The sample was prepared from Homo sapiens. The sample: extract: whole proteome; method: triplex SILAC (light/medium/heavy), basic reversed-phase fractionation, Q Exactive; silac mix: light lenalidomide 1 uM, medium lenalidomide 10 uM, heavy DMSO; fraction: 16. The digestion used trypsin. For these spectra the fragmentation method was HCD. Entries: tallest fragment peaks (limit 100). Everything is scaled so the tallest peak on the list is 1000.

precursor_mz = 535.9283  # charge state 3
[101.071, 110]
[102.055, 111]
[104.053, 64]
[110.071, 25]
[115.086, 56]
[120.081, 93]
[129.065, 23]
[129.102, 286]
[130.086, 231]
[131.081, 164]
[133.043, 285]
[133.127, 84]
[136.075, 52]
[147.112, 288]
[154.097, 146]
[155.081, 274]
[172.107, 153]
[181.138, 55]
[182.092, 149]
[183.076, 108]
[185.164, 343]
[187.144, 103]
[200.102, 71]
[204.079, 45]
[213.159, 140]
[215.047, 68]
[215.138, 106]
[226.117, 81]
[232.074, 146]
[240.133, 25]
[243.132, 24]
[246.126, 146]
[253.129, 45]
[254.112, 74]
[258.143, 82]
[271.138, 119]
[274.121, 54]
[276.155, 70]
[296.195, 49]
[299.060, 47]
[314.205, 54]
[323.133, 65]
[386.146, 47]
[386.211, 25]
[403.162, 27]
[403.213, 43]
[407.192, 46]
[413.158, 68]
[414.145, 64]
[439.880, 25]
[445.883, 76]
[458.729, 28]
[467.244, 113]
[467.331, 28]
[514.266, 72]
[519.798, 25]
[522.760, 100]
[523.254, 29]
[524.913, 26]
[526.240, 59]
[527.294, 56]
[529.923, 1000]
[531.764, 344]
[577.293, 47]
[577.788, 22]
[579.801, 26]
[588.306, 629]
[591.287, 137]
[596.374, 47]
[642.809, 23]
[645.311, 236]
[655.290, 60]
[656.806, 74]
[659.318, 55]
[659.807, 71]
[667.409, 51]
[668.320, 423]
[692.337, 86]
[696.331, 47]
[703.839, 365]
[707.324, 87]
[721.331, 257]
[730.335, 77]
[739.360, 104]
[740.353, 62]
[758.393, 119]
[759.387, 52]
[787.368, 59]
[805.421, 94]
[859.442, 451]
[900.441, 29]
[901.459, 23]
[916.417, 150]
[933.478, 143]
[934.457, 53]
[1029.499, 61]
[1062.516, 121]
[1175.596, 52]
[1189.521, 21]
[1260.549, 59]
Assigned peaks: 529.923 (precursor-H2O+++), 588.306 (y_9++), 668.320 (y_10++), 703.839 (y_11++), 531.764 (y_8++), 147.112 (y_1), 129.102 (y_1-H2O), 133.043 (imm. C(cam)), 721.331 (b_12-H2O++), 130.086 (y_1-NH3), 172.107 (a_2), 182.092 (b_2-H2O), 232.074 (internal AC(+57.02)), 246.126 (internal C(+57.02)L-CO), 933.478 (y_7), 591.287 (b_10-H2O++), 1062.516 (y_8), 271.138 (b_3), 467.244 (y_7++), 102.055 (imm. E), 101.071 (a_1), 183.076 (b_2-NH3), 215.138 (internal LE-CO), 739.360 (y_12++), 522.760 (y_8-H2O++), 805.421 (y_6), 692.337 (y_5), 258.143 (y_2-H2O), 730.335 (b_12++), 445.883 (y_10+++), 254.112 (b_3-NH3), 656.806 (b_11-H2O++), 200.102 (b_2), 659.807 (y_10-NH3++), 276.155 (y_2), 413.158 (b_4-H2O), 414.145 (b_4-NH3), 104.053 (imm. M), 655.290 (b_6-H2O), 526.240 (b_5-H2O), 527.294 (internal EQIR), 659.318 (y_10-H2O++), 274.121 (internal C(+57.02)L), 1175.596 (y_9), 407.192 (y_3), 253.129 (b_3-H2O), 204.079 (internal AC(+57.02)-CO), 403.213 (y_6++), 523.254 (y_8-NH3++), 458.729 (y_7-NH3++), 403.162 (internal C(+57.02)LE), 243.132 (internal LE)
Leading candidate: QAAC(+57.02)LEQIREMEK
Estimated confidence: firm, 99%
Could also be: -
Precursor mass error: -1.2 ppm | Bonds covered: 11 of 12 | Neutral mass: 1604.763 Da | Order taken from the database: R9-E10